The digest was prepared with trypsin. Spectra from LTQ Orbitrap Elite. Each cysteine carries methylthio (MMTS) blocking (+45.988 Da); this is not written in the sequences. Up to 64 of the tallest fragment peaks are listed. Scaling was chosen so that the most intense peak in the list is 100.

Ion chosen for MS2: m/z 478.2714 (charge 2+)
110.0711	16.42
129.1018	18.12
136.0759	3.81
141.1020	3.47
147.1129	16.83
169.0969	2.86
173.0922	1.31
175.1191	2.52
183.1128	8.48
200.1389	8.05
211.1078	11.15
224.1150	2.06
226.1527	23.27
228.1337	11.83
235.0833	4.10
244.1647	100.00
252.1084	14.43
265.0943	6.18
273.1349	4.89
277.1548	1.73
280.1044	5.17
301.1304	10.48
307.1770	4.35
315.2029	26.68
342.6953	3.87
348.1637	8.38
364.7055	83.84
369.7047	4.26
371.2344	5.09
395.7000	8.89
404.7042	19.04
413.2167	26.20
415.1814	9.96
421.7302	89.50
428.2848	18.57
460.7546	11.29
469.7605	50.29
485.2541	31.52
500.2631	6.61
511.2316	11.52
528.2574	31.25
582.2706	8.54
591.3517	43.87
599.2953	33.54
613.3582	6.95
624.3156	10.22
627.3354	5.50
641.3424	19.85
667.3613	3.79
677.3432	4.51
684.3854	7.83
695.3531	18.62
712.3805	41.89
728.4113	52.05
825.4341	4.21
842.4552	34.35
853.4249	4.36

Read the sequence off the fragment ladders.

The uncharged mass of the precursor at m/z 478.2714 (2+) is 954.528 Da.

y ladder, read from the C-terminal end, beginning with water plus a proton (19.018):
y1 147.1129: +128.0951 = K
y2 244.1647: +97.0518 = P
y3 315.2029: +71.0382 = A
y4 428.2848: +113.0819 = L/I
y5 591.3517: +163.0669 = Y
y6 728.4113: +137.0596 = H
y7 842.4552: +114.0439 = N
Gap between the last y ion and the whole peptide (MH+): 113.08 = L/I

Here is the b series, read from the N-terminus and starting from a proton (1.007):
b2 228.1337: +227.1264 = a gap consistent with A + R, or L/I + N, or Q + V
b4 528.2574: +300.1237 = a gap consistent with H + Y, or N + W
b5 641.3424: +113.0850 = L/I
b6 712.3805: +71.0381 = A
Difference between MH+ less water and the last b ion: 225.14 = a gap consistent with K + P

The peptide INHYLAPK is the match, with a theoretical mass of 954.529 Da. Telling L from I takes more than these masses.

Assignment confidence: 0.99
What each peak is: 110.0711 H immonium; 129.1018 y1-H2O; 136.0759 Y immonium; 141.1020 int. AP-CO; 147.1129 y1; 169.0969 int. AP; 200.1389 a2; 211.1078 b2-NH3; 224.1150 int. NH-CO; 228.1337 b2; 244.1647 y2; 252.1084 int. NH; 273.1349 int. HY-CO; 277.1548 int. YL; 301.1304 int. HY; 315.2029 y3; 348.1637 b3-NH3; 364.7055 y6^2; 413.2167 y7-NH3^2; 421.7302 y7^2; 428.2848 y4; 469.7605 precursor-NH3^2; 485.2541 int. HYLA; 500.2631 a4; 511.2316 b4-NH3; 528.2574 b4; 591.3517 y5; 624.3156 b5-NH3; 641.3424 b5; 684.3854 a6; 695.3531 b6-NH3; 712.3805 b6; 728.4113 y6; 825.4341 y7-NH3; 842.4552 y7